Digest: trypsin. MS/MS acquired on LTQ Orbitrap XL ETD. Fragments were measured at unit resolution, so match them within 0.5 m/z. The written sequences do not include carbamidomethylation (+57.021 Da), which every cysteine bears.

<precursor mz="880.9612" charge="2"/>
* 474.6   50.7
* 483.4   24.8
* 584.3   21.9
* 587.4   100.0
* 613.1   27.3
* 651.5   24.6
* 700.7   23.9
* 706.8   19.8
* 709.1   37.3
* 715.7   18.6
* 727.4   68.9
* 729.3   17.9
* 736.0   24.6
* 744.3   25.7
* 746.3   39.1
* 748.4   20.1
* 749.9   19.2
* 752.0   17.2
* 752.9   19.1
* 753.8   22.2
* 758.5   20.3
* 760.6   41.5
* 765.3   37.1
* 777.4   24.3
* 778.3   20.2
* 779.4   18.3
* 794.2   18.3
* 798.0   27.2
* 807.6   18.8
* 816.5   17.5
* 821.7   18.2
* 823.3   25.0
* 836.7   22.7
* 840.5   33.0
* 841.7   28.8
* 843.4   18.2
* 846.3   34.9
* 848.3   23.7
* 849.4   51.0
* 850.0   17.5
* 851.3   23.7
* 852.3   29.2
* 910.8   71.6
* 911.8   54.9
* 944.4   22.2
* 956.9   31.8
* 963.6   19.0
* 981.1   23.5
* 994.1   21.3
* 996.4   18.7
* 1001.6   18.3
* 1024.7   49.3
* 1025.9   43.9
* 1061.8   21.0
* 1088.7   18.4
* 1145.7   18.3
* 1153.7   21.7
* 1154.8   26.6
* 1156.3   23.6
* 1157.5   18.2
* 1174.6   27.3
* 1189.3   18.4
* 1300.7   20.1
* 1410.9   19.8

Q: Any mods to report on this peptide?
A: Yes, this peptide carries oxidation on M5.

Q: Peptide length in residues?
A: The peptide is 15 residues long.

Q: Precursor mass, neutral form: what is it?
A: 1759.908 Da; that is (m/z − 1.00728) times 2.

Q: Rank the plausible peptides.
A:
* MTVEM[Oxidation]ENPLILLVDK (0.98)

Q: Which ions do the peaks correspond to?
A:
mz,ion
587.4,y5
715.7,y12(2+)
765.3,y13(2+)
823.3,a7
851.3,b7
910.8,y8
1024.7,y9
1153.7,y10
1174.6,b10
1300.7,y11

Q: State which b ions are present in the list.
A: b7 and b10.

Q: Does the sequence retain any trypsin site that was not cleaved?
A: None were missed.